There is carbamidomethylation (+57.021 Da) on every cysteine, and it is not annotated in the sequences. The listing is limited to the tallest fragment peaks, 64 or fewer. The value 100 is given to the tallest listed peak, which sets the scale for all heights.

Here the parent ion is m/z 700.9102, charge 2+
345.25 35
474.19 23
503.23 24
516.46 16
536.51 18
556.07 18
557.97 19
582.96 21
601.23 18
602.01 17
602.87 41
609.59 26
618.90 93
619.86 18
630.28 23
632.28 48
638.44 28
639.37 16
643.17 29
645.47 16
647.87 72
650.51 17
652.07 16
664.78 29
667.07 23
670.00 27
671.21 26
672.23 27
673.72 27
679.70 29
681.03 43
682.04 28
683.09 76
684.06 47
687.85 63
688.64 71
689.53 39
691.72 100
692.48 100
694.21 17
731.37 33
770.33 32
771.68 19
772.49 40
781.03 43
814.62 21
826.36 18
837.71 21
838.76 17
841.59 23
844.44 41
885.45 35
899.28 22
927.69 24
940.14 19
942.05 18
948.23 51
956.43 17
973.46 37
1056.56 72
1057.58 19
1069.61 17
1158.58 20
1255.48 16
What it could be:
* ALFIALNAIETPK: secure, 99%
Neutral mass: 1399.806 Da | Residues whose order the peaks leave open: A1-F3, N7-A8, T11-K13
Annotation: 345.25 (y3), 474.19 (y4), 516.46 (b5), 691.72 (prec-H2O 2+), 772.49 (y7), 814.62 (b8), 885.45 (y8), 927.69 (b9), 956.43 (y9), 1056.56 (b10), 1057.58 (b10 iso1), 1069.61 (y10)

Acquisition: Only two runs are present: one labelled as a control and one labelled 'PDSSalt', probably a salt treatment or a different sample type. Digestion was done with trypsin. Fragmentation was done with CID. Low-resolution MS/MS; allow 0.5 m/z on fragment masses.